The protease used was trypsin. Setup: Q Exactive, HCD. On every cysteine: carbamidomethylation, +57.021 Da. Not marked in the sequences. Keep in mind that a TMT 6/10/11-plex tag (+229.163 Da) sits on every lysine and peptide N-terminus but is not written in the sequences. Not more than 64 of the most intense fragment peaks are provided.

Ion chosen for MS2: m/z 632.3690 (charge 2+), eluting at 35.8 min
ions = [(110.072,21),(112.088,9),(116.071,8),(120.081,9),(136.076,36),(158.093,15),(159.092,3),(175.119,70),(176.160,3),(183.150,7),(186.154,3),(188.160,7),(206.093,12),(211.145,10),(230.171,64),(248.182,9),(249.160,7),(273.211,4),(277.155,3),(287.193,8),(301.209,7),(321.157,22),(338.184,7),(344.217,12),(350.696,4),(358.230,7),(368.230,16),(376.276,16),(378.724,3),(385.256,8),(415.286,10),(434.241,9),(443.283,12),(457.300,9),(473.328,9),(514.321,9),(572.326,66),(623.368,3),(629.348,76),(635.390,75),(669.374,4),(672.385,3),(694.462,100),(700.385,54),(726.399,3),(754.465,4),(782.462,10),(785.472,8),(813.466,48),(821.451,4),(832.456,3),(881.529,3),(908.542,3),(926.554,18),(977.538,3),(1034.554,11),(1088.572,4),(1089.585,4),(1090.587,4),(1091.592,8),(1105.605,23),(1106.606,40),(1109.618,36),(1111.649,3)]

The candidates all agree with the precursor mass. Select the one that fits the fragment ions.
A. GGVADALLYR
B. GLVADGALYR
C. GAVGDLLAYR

Option A, GGVADALLYR. Matched b and y ions stand at 13 for A, 6 for B and 10 for C.

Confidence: 0.99
Identified fragments:
175.119,y1
338.184,y2
635.390,y5
821.451,y7
977.538,y9
287.193,b1
344.217,b2
443.283,b3
514.321,b4
629.348,b5
700.385,b6
813.466,b7
926.554,b8
158.093,y1-NH3
321.157,y2-NH3
434.241,y3-NH3
908.542,b8-H2O
415.286,a3
672.385,a6
785.472,a7
623.368,precursor-H2O²⁺
249.160,internal LY-CO
277.155,internal LY
112.088,imm. R-NH3
136.076,imm. Y
230.171,whole tag